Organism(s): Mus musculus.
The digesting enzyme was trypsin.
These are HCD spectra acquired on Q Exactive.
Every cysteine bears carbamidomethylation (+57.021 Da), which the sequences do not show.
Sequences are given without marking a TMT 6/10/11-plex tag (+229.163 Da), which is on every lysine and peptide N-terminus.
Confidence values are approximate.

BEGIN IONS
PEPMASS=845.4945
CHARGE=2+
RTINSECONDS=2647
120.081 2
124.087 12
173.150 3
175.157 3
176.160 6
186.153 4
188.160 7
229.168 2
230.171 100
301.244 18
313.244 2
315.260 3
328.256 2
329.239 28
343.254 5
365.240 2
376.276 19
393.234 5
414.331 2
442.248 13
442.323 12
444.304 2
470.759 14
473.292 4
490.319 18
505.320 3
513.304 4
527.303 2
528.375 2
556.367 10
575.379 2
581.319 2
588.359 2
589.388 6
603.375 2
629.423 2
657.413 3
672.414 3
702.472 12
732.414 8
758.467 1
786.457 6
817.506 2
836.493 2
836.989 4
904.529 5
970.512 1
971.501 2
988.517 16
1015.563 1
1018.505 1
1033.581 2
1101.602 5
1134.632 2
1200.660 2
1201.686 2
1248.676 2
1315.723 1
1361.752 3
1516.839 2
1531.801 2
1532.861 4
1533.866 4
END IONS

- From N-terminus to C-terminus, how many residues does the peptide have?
  11 residues in total.

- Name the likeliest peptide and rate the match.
  VLNTESDLVNK
P(correct): 0.99

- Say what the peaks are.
  * 230.171 = intact tag
* 301.244 = a1
* 329.239 = b1
* 376.276 = y1
* 414.331 = a2
* 442.323 = b2
* 473.292 = y2-17
* 490.319 = y2
* 528.375 = a3
* 556.367 = b3
* 589.388 = y3
* 629.423 = a4
* 657.413 = b4
* 702.472 = y4
* 758.467 = a5
* 786.457 = b5
* 817.506 = y5
* 836.493 = precursor-18(2+)
* 836.989 = precursor-17(2+)
* 904.529 = y6
* 970.512 = b7-18
* 988.517 = b7
* 1015.563 = y7-18
* 1033.581 = y7
* 1101.602 = b8
* 1134.632 = y8
* 1200.660 = b9
* 1248.676 = y9
* 1361.752 = y10

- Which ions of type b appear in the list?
  b1, b2, b3, b4, b5, b7, b8 and b9.